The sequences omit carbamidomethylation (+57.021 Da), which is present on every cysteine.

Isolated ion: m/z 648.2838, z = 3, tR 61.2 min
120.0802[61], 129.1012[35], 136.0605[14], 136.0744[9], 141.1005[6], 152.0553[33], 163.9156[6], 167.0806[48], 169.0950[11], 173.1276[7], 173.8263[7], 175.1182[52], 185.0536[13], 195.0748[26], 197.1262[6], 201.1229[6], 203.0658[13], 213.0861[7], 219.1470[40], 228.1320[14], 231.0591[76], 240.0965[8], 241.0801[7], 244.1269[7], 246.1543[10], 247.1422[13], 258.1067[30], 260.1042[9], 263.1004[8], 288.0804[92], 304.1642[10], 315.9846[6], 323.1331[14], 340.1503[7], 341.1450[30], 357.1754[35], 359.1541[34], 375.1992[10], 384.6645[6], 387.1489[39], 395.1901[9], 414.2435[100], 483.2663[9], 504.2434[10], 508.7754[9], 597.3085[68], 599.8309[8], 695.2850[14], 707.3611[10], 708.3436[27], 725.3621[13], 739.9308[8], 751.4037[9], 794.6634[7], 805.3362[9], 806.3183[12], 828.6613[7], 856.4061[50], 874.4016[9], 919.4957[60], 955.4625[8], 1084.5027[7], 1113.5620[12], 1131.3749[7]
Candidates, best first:
  DDGVFVQEVMQNS[Phospho]PAAR | near certain, 99%
Modified residues: phosphorylation on S13
Monoisotopic mass: 1941.8292 Da
Precursor mass error: +0.2 ppm
Protein's organism: Mus musculus
Neutral mass: 1941.830 Da
Peak labels:
414.2435 → y4
288.0804 → b3
231.0591 → b2
597.3085 → y6-H3PO4
120.0802 → imm F
175.1182 → y1
856.4061 → y8-H3PO4
219.1470 → internal-VF-CO
387.1489 → b4
357.1754 → internal-VQE
359.1541 → a4
258.1067 → internal-QE
695.2850 → y6
228.1320 → internal-VQ
203.0658 → a2
725.3621 → y7-H3PO4
247.1422 → internal-VF
806.3183 → y7-NH3
169.0950 → internal-PA
246.1543 → y2
504.2434 → internal-FVQE
304.1642 → internal-GVF
375.1992 → internal-FVQ
483.2663 → y5-H3PO4
260.1042 → internal-MQ
805.3362 → y7-H2O
240.0965 → internal-QE-H2O
955.4625 → y9-H3PO4
1084.5027 → y10-H3PO4
141.1005 → internal-PA-CO

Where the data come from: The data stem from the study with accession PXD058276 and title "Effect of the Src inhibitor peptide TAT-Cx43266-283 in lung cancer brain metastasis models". The material is from Mus musculus. Sample details: extract: phosphopeptides (titanium dioxide enrichment). Proteins were cut into peptides with trypsin. Acquisition instrument: Q Exactive.